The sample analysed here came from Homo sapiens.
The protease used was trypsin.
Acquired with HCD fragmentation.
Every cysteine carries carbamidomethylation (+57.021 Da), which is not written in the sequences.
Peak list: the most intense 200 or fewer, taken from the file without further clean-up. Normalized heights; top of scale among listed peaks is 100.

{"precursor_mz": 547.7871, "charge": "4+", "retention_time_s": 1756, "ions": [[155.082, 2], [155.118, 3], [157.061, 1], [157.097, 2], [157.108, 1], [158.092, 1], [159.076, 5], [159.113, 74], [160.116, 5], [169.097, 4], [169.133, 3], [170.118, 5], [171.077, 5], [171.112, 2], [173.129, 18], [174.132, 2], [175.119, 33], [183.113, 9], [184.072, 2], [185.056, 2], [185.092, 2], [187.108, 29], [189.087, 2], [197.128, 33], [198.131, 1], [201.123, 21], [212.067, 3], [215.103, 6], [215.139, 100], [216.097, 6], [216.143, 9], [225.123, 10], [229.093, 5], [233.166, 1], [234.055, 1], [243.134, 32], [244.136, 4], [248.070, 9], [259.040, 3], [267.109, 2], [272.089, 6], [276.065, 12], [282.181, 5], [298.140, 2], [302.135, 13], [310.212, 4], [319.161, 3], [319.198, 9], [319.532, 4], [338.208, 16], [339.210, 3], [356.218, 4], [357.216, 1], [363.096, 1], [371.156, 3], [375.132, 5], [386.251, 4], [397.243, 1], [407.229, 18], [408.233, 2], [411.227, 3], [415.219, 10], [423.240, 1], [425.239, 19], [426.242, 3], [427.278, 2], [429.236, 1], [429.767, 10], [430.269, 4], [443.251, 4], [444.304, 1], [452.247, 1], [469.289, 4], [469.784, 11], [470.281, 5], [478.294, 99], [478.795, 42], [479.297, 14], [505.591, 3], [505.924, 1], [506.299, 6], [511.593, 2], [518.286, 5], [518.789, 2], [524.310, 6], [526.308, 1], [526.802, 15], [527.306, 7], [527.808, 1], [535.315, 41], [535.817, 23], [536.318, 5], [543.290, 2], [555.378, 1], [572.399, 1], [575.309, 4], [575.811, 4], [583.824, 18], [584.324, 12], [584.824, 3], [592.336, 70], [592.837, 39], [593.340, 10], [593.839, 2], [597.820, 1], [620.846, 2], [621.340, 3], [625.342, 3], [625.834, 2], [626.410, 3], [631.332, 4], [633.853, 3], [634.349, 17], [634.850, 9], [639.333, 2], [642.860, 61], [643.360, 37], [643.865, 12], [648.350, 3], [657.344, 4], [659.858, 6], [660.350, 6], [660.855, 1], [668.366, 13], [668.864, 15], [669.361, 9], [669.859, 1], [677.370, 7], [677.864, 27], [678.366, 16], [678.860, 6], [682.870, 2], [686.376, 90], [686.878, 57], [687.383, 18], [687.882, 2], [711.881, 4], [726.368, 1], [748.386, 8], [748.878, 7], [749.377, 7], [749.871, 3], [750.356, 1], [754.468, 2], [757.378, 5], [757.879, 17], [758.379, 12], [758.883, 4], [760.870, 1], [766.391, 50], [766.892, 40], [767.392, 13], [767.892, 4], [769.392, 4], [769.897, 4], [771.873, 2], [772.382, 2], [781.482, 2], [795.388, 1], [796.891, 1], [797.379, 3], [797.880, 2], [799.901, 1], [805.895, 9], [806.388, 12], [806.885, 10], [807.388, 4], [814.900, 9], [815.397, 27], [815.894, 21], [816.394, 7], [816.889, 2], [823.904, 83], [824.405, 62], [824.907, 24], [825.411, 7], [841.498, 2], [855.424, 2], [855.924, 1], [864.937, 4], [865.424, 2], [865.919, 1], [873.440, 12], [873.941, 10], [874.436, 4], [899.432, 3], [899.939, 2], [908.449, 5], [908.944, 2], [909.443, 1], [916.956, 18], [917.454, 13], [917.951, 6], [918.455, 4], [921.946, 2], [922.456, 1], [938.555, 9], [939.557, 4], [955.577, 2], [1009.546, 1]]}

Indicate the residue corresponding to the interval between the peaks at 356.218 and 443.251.
The match is serine (S): gap 87.033, residue mass 87.032.

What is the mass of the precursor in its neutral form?
The neutral mass is 2187.119 Da, from (m/z − 1.00728) × 4.

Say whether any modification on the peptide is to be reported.
No, nothing to report.

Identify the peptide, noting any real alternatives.
EILSVDCSTNNPSQAKLRR (probable, 90%)

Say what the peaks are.
  157.10 PS-CO internal
  157.11 y1-H2O
  158.09 y1-NH3
  159.11 SV-CO internal
  160.12 SV-CO internal isotope
  169.10 SV-H2O internal
  171.08 ST-H2O internal
  173.13 LS-CO internal
  174.13 LS-CO internal isotope
  175.12 y1
  183.11 LS-H2O internal
  185.09 PS internal
  187.11 SV internal
  189.09 ST internal
  201.12 LS internal
  215.10 VD internal
  215.14 a2
  216.10 TN internal
  216.14 a2 isotope
  225.12 b2-H2O
  229.09 NN internal
  243.13 b2
  244.14 b2 isotope
  248.07 CS internal
  276.07 DC internal
  302.14 SVD internal
  319.20 y8+++
  319.53 y8+++ isotope
  338.21 b3-H2O
  339.21 b3-H2O isotope
  356.22 b3
  357.22 y9+++
  363.10 DCS internal
  375.13 VDC internal
  386.25 y6++
  415.22 LSVD internal
  425.24 b4-H2O
  426.24 b4-H2O isotope
  427.28 y3-NH3
  429.77 y7++
  430.27 y7++ isotope
  443.25 b4
  444.30 y3
  469.29 y8-H2O++
  469.78 y8-NH3++
  470.28 y8-NH3++ isotope
  478.29 y8++
  478.80 y8++ isotope
  479.30 y8++ 2nd isotope
  524.31 b5-H2O
  526.31 y9-H2O++
  526.80 y9-NH3++
  527.31 y9-NH3++ isotope
  527.81 y9-NH3++ 2nd isotope
  535.32 y9++
  535.82 y9++ isotope
  536.32 y9++ 2nd isotope
  555.38 y4-NH3
  572.40 y4
  583.82 y10-NH3++
  584.32 y10-NH3++ isotope
  584.82 y10-NH3++ 2nd isotope
  592.34 y10++
  592.84 y10++ isotope
  593.34 y10++ 2nd isotope
  593.84 y10++ 3rd isotope
  626.41 y5-NH3
  633.85 y11-H2O++
  634.35 y11-NH3++
  634.85 y11-NH3++ isotope
  639.33 b6-H2O
  642.86 y11++
  643.36 y11++ isotope
  643.87 y11++ 2nd isotope
  657.34 b6
  677.37 y12-H2O++
  677.86 y12-NH3++
  678.37 y12-NH3++ isotope
  686.38 y12++
  686.88 y12++ isotope
  687.38 y12++ 2nd isotope
  687.88 y12++ 3rd isotope
  754.47 y6-NH3
  757.88 y13-NH3++
  758.38 y13-NH3++ isotope
  758.88 y13-NH3++ 2nd isotope
  766.39 y13++
  766.89 y13++ isotope
  767.39 y13++ 2nd isotope
  767.89 y13++ 3rd isotope
  814.90 y14-H2O++
  815.40 y14-NH3++
  815.89 y14-NH3++ isotope
  816.39 y14-NH3++ 2nd isotope
  816.89 y14-NH3++ 3rd isotope
  823.90 y14++
  824.41 y14++ isotope
  824.91 y14++ 2nd isotope
  825.41 y14++ 3rd isotope
  841.50 y7-NH3
  873.44 y15++
  873.94 y15++ isotope
  874.44 y15++ 2nd isotope
  908.45 y16-NH3++
  908.94 y16-NH3++ isotope
  909.44 y16-NH3++ 2nd isotope
  916.96 y16++
  917.45 y16++ isotope
  917.95 y16++ 2nd isotope
  918.46 y16++ 3rd isotope
  938.56 y8-NH3
  939.56 y8-NH3 isotope
  955.58 y8

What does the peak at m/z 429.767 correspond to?
m/z 429.767 is y7++: the last 7 residues (SQAKLRR), charge 2+.

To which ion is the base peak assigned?
m/z 215.139: a2, the first 2 residues (EI), charge 1+, minus CO.

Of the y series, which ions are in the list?
y1, y3, y4, y6, y7, y8, y9, y10, y11, y12, y13, y14, y15 and y16.